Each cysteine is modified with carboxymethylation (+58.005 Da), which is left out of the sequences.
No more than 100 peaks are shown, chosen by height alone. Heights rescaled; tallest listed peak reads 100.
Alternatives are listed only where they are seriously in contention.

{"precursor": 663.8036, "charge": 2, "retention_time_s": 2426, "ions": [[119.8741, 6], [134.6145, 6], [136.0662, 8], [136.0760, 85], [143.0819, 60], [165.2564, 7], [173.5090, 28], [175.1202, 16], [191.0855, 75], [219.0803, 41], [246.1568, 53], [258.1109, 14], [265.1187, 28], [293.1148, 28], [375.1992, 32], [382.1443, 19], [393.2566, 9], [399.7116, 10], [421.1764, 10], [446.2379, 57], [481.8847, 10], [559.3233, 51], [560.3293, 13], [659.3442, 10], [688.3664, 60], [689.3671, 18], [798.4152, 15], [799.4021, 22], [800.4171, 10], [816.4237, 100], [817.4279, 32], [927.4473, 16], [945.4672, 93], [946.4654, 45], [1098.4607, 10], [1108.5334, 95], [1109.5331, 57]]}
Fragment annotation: 175.12: y1 +R, 246.16: y2 +A, 375.20: y3 +E, 446.24: y4 +A, 559.32: y5 +L, 688.37: y6 +E, 816.42: y7 +Q, 945.47: y8 +E, 1108.53: y9 +Y, 219.08: b2 +SM, 382.14: b3 +Y, 798.42: y7-H2O, 799.40: y7-NH3, 399.71: y7-H2O²⁺, 927.45: y8-H2O, 191.09: a2, 258.11: internal-EQ, 265.12: internal-YE-CO, 293.11: internal-YE, 421.18: internal-YEQ, 136.08: imm. Y, 560.33: y5 M+1, 689.37: y6 M+1, 817.43: y7 M+1, 946.47: y8 M+1, 1109.53: y9 M+1
First choice: SMYEQELAEAR
Assignment confidence: 99%
Mods: none | Theoretical neutral mass: 1325.5922 Da | Cleavages seen: 9 of 10 | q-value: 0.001 | Order not fixed by the main ion series: S1-M2

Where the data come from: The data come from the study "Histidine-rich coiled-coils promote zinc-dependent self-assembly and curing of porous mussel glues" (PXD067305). The sample was obtained from Mytilus edulis. The proteins underwent trypsin digestion. MS/MS acquired on Orbitrap Fusion.